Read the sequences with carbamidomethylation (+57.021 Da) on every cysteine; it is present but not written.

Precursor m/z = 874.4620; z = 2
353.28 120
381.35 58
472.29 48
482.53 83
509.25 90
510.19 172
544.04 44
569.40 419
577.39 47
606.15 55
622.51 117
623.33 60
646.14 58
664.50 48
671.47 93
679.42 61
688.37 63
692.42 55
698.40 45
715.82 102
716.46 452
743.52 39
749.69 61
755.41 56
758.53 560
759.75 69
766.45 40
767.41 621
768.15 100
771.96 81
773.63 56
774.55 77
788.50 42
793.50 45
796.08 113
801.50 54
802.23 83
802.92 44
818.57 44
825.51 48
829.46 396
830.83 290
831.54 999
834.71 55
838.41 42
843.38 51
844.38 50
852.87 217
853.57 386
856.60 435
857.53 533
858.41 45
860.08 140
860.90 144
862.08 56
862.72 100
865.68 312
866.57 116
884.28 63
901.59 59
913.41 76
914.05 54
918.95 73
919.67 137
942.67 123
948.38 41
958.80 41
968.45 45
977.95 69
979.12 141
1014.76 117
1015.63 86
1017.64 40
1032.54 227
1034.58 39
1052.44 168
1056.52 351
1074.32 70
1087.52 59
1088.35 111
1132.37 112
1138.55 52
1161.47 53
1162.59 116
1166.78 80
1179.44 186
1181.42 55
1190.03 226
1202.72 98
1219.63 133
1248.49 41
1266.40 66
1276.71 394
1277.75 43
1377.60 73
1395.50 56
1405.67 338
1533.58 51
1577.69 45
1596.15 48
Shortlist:
1. TLQEGYNLLFSESLK(+6.02) (99%)
Mods: a heavy SILAC label on K15 | Monoisotopic mass: 1746.9135 Da | Cleavages seen: 11 of 14 | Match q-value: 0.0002 | Species: Mus musculus | Precursor neutral mass: 1746.909 Da | Order not shown by the fragments: T1-L2, S13-K15
Peaks accounted for:
m/z 767.41: y13 2+
m/z 758.53: y13-H2O 2+
m/z 716.46: y6
m/z 569.40: y5
m/z 829.46: y7
m/z 1276.71: y11
m/z 1056.52: y9
m/z 1405.67: y12
m/z 865.68: prec-H2O 2+
m/z 1032.54: b9
m/z 1179.44: b10
m/z 919.67: b8
m/z 1219.63: y10
m/z 942.67: y8
m/z 353.28: y3
m/z 1162.59: b10-NH3
m/z 1202.72: y10-NH3
m/z 482.53: y4
m/z 1377.60: b12-H2O
m/z 692.42: b6
m/z 1161.47: b10-H2O
m/z 472.29: b4
m/z 698.40: y6-H2O
m/z 1577.69: b14-H2O
m/z 1277.75: y11 iso1
m/z 788.50: b7-H2O
m/z 1248.49: b11-H2O

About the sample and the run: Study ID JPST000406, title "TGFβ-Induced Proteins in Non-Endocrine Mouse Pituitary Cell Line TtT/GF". The biological source of the sample is Mus musculus. Sample details: strain: TtT/GF; material: cultured cells; silac mix: vehicle (light) and TGFβ (heavy); fraction: fraction 4. The protease here was trypsin. Tandem mass spectra were obtained on LTQ Orbitrap. MS2 resolution: low (0.5 m/z tolerance).